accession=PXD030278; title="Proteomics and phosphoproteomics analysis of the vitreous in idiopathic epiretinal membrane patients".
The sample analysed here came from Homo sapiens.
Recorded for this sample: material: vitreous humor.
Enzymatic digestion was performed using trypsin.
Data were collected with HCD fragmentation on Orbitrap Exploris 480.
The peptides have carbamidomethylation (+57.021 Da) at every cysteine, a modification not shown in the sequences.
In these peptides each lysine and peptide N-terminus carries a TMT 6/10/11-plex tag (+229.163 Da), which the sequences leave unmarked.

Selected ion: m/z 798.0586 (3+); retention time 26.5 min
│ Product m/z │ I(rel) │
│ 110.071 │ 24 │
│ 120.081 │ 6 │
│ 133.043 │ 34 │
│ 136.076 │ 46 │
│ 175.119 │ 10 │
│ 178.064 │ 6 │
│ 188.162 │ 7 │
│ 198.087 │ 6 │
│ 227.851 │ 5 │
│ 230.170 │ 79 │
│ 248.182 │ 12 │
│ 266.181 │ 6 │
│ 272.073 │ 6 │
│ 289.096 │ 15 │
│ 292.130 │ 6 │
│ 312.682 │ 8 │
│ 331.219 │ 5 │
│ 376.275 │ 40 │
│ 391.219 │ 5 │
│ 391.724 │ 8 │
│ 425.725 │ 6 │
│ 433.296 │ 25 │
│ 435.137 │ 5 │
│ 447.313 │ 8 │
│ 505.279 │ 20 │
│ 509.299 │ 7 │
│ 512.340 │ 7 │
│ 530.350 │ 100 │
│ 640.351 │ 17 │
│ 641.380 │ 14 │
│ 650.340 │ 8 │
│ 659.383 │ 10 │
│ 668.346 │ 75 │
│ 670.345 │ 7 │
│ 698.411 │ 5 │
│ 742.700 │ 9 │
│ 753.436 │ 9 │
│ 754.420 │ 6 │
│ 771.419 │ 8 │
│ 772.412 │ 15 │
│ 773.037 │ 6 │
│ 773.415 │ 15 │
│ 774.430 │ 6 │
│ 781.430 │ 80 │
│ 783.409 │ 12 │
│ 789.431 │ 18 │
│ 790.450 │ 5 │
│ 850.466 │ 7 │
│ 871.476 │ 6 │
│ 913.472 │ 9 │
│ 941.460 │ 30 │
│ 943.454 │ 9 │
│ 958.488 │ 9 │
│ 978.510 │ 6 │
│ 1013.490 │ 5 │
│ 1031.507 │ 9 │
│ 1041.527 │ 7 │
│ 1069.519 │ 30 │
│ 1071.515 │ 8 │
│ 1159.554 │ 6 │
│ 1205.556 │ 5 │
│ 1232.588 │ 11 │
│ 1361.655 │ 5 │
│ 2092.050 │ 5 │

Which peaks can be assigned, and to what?
* 376.275 = y1 +K
* 433.296 = y2 +G
* 530.350 = y3 +P
* 331.219 = b1 +T
* 505.279 = b3 +SS
* 668.346 = b4 +Y
* 781.430 = b5 +L
* 941.460 = b6 +C
* 1069.519 = b7 +Q
* 1232.588 = b8 +Y
* 512.340 = y3-H2O
* 641.380 = y4-H2O
* 650.340 = b4-H2O
* 640.351 = a4
* 753.436 = a5
* 1041.527 = a7
* 289.096 = int CQ
* 292.130 = int QY
* 133.043 = Imm-C(cam)
* 136.076 = Imm-Y
* 230.170 = whole tag

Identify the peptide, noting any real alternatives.
1) TSSYLCQYQCVNEPGK (confidence 99%)

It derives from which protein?
EGF-containing fibulin-like extracellular matrix protein 1 (EFEMP1, Q12805), residues 300 to 315.